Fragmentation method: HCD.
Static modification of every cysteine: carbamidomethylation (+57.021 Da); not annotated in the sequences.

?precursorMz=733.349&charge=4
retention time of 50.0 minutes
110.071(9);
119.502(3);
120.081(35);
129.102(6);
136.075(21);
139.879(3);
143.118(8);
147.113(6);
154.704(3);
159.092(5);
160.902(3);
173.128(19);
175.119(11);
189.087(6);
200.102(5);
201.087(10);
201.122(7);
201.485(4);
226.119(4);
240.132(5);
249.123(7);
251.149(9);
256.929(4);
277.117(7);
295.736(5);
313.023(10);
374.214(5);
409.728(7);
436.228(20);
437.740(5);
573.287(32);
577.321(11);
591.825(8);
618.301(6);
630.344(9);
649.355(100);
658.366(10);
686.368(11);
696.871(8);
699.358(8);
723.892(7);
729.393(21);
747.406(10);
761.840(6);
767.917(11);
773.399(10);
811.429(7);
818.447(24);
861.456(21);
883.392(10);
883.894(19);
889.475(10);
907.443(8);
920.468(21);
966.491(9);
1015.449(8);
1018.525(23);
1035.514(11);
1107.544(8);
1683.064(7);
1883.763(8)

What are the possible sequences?
LHPAAVSAAAEFENAESEADFSIHFNR
Est. probability: 99%

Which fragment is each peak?
110.071 immonium H, 120.081 immonium F, 175.119 y1, 201.087 AE internal, 201.122 b4-H2O^2+, 240.132 PAA internal, 249.123 EF-CO internal, 251.149 b2, 277.117 EF internal, 374.214 b8^2+, 409.728 b9^2+, 436.228 y3, 573.287 y4, 618.301 y10^2+, 658.366 b7-H2O, 686.368 y5, 729.393 b8-H2O, 747.406 b8, 761.840 y13^2+, 773.399 y6, 818.447 b9, 883.392 y15^2+, 883.894 y15^2+ 13C, 889.475 b10, 920.468 y7, 1018.525 b11, 1035.514 y8

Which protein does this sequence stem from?
Centrosomal protein of 170 kDa (CEP170, Q5SW79), residues 1544 to 1570; it is shared, with other genes numbering 1.

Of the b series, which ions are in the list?
b2, b8, b9, b10 and b11.